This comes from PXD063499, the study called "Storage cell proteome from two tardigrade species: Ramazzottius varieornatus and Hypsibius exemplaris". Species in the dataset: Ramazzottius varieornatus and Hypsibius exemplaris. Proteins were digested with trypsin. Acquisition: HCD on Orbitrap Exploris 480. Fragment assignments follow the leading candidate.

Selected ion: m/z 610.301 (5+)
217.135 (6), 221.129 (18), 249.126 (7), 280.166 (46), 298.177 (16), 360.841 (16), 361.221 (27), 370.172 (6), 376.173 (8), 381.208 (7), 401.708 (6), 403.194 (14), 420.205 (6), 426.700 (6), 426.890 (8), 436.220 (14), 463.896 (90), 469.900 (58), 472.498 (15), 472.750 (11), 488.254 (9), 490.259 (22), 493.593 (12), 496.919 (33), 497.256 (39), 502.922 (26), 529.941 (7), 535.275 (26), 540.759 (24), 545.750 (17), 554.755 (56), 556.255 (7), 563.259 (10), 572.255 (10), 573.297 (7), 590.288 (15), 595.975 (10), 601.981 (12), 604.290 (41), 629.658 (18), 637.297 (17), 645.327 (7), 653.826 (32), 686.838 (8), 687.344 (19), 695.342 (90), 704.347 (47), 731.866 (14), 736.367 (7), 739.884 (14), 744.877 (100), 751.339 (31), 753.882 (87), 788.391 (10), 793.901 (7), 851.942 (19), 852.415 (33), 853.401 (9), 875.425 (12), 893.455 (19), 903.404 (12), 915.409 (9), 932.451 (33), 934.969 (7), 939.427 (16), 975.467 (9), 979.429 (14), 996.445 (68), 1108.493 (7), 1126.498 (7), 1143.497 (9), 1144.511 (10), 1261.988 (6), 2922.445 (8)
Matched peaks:
- y3 +SVR, 361.221
- y4 +E, 490.259
- y5 +M(ox), 637.297
- y6 +N, 751.339
- y6^2, 376.173
- y7^2 +T, 426.700
- y8 +S, 939.427
- y9 +G, 996.445
- y10 +F, 1143.497
- y10^2, 572.255
- y24^3, 875.425
- b10, 1108.493
- b10^2, 554.755
- b10^3, 370.172
- b11^2 +V, 604.290
- b11^3, 403.194
- b12^2 +V, 653.826
- b12^3, 436.220
- b13^2 +T, 704.347
- b13^3, 469.900
- b14^2 +V, 753.882
- b14^3, 502.922
- b15^3 +P, 535.275
- b16^2 +V, 851.942
- b17^3 +T, 601.981
- b24^3, 853.401
- y5-CH4SO, 573.297
- y6-CH4SO, 687.344
- y7-CH4SO, 788.391
- y9-NH3, 979.429
- y10-NH3, 1126.498
- y10-H2O^2, 563.259
- b10-H2O^2, 545.750
- b13-H2O^2, 695.342
- b14-H2O^2, 744.877
- b15-NH3^2, 793.901
- b17-H2O^2, 893.455
- internal-TVP-H2O, 280.166
- internal-TVP, 298.177
First choice: HGTKTESETHVVTVPVTTFGSTNM(ox)ESVR
Estimated probability: 99%
Formula: C128H207N37O47S | Intensity explained: 66% | Bond coverage: 17 of 27 | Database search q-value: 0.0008 | Protein match: Cytosolic-abundant heat soluble protein 3 (CAHS3, J7M3T1) | Measured neutral mass: 3046.469 Da